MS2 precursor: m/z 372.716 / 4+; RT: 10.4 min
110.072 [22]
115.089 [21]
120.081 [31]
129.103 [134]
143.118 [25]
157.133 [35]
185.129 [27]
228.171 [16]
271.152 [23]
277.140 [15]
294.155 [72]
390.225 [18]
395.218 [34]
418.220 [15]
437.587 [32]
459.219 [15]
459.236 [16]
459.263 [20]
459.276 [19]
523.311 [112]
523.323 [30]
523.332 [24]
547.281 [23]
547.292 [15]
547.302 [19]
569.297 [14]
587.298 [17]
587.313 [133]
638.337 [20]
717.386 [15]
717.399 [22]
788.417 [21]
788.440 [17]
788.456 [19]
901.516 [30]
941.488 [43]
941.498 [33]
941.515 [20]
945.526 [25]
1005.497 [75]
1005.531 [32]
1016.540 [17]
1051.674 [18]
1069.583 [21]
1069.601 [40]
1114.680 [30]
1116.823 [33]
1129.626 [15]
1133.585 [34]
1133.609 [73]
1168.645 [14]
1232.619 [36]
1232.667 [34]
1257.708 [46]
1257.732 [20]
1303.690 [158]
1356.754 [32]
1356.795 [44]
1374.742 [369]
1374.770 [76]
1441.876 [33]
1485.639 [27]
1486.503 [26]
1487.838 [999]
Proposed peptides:
1. IAAVKGVFDHRM[+15.9949]K	80%
Neutral mass: 1486.835 Da
Annotated peaks: 294.155: y2, 587.313: y4, 1005.497: y8, 1133.585: y9, 1232.667: y10, 1303.690: y11, 1374.742: y12, 185.129: b2, 901.516: b9, 129.103: y1-H2O, 523.311: y4-CH4SO, 569.297: y4-H2O, 638.337: y5-CH4SO, 941.498: y8-CH4SO, 1069.601: y9-CH4SO, 1356.754: y12-H2O, 523.323: b6-NH3, 157.133: a2, 228.171: a3, 1487.838: precursor, 110.072: imm H, 120.081: imm F

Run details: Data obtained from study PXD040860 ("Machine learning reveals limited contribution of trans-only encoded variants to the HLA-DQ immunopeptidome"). The specimen is from Homo sapiens. Conditions of this sample: run type: fraction series; strain: IHW09063; material: HLA-homozygous B lymphoblastoid cells; medium: RPMI with 15% fetal bovine serum and sodium pyruvate; extract: HLA-DQ-bound peptides (SPVL3 antibody affinity eluate); fraction: RP-HPLC fraction 18. Take into account that no protease digestion was applied to these peptides. Spectra were acquired on TripleTOF 5600.